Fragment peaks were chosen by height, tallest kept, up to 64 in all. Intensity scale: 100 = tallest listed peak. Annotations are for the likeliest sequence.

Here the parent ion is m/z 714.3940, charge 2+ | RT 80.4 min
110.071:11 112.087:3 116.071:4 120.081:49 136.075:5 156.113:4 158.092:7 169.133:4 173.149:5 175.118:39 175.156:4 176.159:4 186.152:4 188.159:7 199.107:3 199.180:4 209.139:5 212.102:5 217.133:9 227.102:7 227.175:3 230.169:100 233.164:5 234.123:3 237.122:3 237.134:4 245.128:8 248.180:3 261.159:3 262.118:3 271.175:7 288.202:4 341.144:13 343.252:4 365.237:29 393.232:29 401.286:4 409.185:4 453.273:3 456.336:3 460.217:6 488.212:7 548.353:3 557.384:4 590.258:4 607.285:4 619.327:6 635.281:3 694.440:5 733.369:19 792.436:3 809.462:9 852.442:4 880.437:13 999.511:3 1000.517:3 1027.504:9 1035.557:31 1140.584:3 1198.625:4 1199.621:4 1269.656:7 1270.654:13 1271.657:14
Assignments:
- 175.118: y1
- 288.202: y2
- 401.286: y3
- 548.353: y4
- 809.462: y6
- 1035.557: y8
- 393.232: b1
- 619.327: b3
- 733.369: b4
- 880.437: b5
- 1027.504: b6
- 1140.584: b7
- 158.092: y1-NH3
- 271.175: y2-NH3
- 792.436: y6-NH3
- 365.237: a1
- 852.442: a5
- 999.511: a6
- 199.107: PE-CO internal
- 199.180: LL-CO internal
- 227.102: PE internal
- 227.175: LL internal
- 233.164: FL-CO internal
- 234.123: NF-CO internal
- 261.159: FL internal
- 262.118: NF internal
- 341.144: PEN internal
- 409.185: NFF internal
- 488.212: PENF internal
- 635.281: PENFF internal
- 112.087: imm R-NH3
- 120.081: imm F
- 136.075: imm Y
- 230.169: cleaved tag
- 1000.517: a6 iso1
Sequence: [TMT6plex]-YPENFFLLR
Estimated confidence: high, 99%
Modifications: a TMT 6/10/11-plex tag on the N-terminus
Elemental formula: C67[13C]4H103N14[15N]O16
Precursor mass error: -5.4 ppm
Matched intensity: 74%
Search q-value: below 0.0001
Residues the ladder does not order: P2-E3

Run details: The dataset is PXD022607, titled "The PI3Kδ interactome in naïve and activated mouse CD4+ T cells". Biological source: Mus musculus. Recorded for this sample: material: CD4+ T cell blasts; extract: streptavidin affinity purification; mixed: p110δ-AviTag vs control pull-down, unstimulated vs TCR-stimulated. Peptides were generated by digestion with trypsin. Recorded with HCD fragmentation (instrument: Q Exactive Plus).